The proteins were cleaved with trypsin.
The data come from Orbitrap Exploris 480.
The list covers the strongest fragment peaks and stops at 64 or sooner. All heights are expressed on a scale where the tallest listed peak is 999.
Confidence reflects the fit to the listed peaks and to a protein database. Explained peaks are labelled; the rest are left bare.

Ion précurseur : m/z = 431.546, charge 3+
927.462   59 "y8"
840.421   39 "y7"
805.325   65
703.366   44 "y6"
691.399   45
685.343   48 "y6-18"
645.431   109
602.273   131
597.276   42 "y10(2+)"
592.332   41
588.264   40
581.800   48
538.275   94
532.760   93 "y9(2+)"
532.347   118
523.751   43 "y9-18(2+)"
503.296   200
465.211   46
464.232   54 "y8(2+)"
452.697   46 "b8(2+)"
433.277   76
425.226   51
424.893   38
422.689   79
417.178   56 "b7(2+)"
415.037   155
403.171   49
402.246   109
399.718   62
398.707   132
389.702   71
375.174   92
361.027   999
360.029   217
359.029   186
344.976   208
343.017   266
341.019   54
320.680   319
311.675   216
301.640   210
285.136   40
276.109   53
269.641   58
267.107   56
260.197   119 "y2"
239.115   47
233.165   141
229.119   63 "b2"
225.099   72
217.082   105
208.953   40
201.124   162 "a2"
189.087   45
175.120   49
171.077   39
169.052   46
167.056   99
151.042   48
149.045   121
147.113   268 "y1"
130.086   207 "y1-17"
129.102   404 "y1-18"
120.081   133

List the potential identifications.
{"VEHSHDQAEIK": "99%"}